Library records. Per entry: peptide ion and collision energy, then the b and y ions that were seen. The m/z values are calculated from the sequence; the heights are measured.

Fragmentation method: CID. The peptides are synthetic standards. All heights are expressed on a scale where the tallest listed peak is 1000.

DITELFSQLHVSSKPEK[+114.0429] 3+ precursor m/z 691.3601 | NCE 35
[
229.118=30 = b2+
330.166=20 = b3+
459.209=50 = b4+
487.251=20 = y3+
513.272=40 = y8++
569.814=110 = y9++
572.293=80 = b5+
592.801=10 = b10++
615.346=290 = y4+
633.844=100 = y10++
642.335=20 = b11++
677.360=180 = y11++
702.378=20 = y5+
719.361=50 = b6+
750.894=670 = y12++
789.410=40 = y6+
806.393=20 = b7+
807.436=290 = y13++
871.957=160 = y14++
888.479=20 = y7+
906.462=10 = b16++
922.481=1000 = y15++
934.452=20 = b8+
1047.536=10 = b9+
]

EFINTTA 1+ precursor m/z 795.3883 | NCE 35
[
277.118=28 = b2+
292.150=14 = y3+
390.202=69 = b3+
406.193=194 = y4+
504.245=181 = b4+
519.277=181 = y5+
605.293=833 = b5+
666.346=69 = y6+
706.341=1000 = b6+
]

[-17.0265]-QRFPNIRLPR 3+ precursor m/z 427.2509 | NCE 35
[
136.589=10 = y2++
175.119=140 = y1+
193.132=10 = y3++
208.108=30 = b3++
268.140=320 = b2+
271.182=50 = y4++
272.172=230 = y2+
313.656=100 = b5++
327.724=190 = y5++
370.198=170 = b6++
384.746=290 = y6++
385.256=440 = y3+
415.209=430 = b3+
433.272=530 = y7++
448.248=380 = b7++
504.791=190 = b8++
506.806=1000 = y8++
512.262=40 = b4+
541.357=20 = y4+
553.317=90 = b9++
584.857=30 = y9++
626.305=280 = b5+
654.441=10 = y5+
739.389=50 = b6+
768.484=20 = y6+
]

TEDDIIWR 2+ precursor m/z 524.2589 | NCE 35
[
175.119=40 = y1+
231.098=290 = b2+
346.124=70 = b3+
361.198=260 = y2+
461.151=90 = b4+
474.282=420 = y3+
574.235=130 = b5+
587.366=110 = y4+
687.320=90 = b6+
702.393=130 = y5+
817.420=1000 = y6+
873.399=30 = b7+
946.463=20 = y7+
]

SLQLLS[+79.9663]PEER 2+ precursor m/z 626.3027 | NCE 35
[
201.123=40 = b2+
304.162=50 = y2+
329.182=200 = b3+
349.131=50 = y5++
405.673=20 = y6++
433.204=40 = y3+
442.266=250 = b4+
462.215=50 = y7++
526.245=560 = y8++
530.257=420 = y4+
555.350=570 = b5+
582.787=140 = y9++
697.255=1000 = y5+
722.348=30 = b6+
810.339=360 = y6+
923.423=330 = y7+
948.444=30 = b8+
1051.482=30 = y8+
1077.486=20 = b9+
]

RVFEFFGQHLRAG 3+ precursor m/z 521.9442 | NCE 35
[
256.177=20 = b2+
266.648=40 = b4++
277.164=490 = y5++
303.178=290 = y3+
340.182=20 = b5++
341.193=20 = y6++
369.704=370 = y7++
403.245=90 = b3+
413.716=50 = b6++
416.262=800 = y4+
442.227=80 = b7++
443.238=220 = y8++
506.256=20 = b8++
516.772=380 = y9++
532.288=470 = b4+
553.320=950 = y5+
574.785=350 = b9++
581.294=30 = y10++
631.327=130 = b10++
654.828=70 = y11++
679.356=1000 = b5+
681.379=350 = y6+
704.362=90 = y12++
709.378=30 = b11++
738.401=530 = y7+
744.897=20 = b12++
826.425=330 = b6+
883.446=170 = b7+
885.469=110 = y8+
1011.505=320 = b8+
1032.537=10 = y9+
]

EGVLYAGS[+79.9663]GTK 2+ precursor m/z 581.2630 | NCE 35
[
187.071=60 = b2+
248.160=10 = y2+
286.140=260 = b3+
305.182=70 = y3+
382.155=70 = y7++
399.224=80 = b4+
438.697=120 = y8++
472.180=100 = y4+
488.231=120 = y9++
516.742=200 = y10++
529.202=490 = y5+
562.287=240 = b5+
600.239=1000 = y6+
633.324=150 = b6+
690.346=20 = b7+
763.302=950 = y7+
876.386=450 = y8+
975.455=10 = y9+
1015.413=70 = b10+
1032.476=10 = y10+
]

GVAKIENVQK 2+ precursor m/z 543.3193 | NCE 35
[
157.097=20 = b2+
228.134=50 = b3+
275.171=90 = y2+
356.229=80 = b4+
374.240=60 = y3+
406.237=30 = b8++
429.756=390 = y7++
465.274=910 = y8++
469.313=250 = b5+
470.267=70 = b9++
488.283=260 = y4+
514.809=40 = y9++
598.356=150 = b6+
617.325=560 = y5+
712.399=150 = b7+
730.409=1000 = y6+
811.467=180 = b8+
858.504=160 = y7+
929.541=150 = y8+
939.526=150 = b9+
]